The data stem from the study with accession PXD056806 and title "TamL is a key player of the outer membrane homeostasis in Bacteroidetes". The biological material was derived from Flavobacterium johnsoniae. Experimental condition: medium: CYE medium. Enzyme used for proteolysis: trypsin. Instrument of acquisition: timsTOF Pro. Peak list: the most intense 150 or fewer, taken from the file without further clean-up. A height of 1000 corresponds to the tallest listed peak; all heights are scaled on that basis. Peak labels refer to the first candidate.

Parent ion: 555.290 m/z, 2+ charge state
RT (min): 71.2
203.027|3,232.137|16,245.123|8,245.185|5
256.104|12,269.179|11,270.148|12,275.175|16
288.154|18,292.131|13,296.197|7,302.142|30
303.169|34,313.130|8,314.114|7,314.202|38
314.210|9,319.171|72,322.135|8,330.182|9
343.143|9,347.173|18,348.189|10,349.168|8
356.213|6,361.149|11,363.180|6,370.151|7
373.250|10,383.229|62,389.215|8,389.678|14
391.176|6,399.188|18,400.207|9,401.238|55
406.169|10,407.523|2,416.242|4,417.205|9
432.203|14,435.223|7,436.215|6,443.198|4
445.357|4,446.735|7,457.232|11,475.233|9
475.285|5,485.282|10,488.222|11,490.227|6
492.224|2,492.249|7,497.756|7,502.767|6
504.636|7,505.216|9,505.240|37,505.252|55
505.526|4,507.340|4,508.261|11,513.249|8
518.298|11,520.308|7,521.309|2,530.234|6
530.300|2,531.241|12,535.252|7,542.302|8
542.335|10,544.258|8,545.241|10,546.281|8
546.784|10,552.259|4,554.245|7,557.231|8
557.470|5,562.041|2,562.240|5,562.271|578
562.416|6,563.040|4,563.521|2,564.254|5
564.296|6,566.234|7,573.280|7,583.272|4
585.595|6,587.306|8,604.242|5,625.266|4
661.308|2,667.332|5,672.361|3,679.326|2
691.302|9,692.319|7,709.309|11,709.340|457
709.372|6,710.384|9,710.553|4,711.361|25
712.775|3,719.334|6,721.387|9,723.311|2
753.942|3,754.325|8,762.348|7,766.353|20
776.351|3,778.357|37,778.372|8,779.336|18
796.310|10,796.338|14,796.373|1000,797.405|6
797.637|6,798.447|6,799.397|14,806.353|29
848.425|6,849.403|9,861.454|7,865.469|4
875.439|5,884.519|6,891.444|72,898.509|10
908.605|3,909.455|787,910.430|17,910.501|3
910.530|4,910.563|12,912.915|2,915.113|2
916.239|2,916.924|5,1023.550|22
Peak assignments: [(232.137, "y(2)"), (319.171, "y(3)"), (505.252, "y(4)"), (562.271, "y(5)"), (709.340, "y(6)"), (796.373, "y(7)"), (909.455, "y(8)"), (314.202, "b(3)"), (401.238, "b(4)"), (302.142, "y(3)-NH3"), (488.222, "y(4)-NH3"), (544.258, "y(5)-H2O"), (545.241, "y(5)-NH3"), (692.319, "y(6)-NH3"), (778.357, "y(7)-H2O"), (779.336, "y(7)-NH3"), (891.444, "y(8)-H2O"), (502.767, "y(9)-H2O++"), (296.197, "b(3)-H2O"), (383.229, "b(4)-H2O"), (530.300, "b(5)-H2O"), (546.281, "prec-H2O++"), (292.131, "int SFG"), (330.182, "int LSF-H2O"), (348.189, "int LSF"), (391.176, "int FGW"), (546.784, "prec-H2O++ isotope")]
First choice: SILSFGWSGR
ID confidence: 99%
Also possible: none in contention
Matched intensity: 77%; Cleavages seen: 7 of 9; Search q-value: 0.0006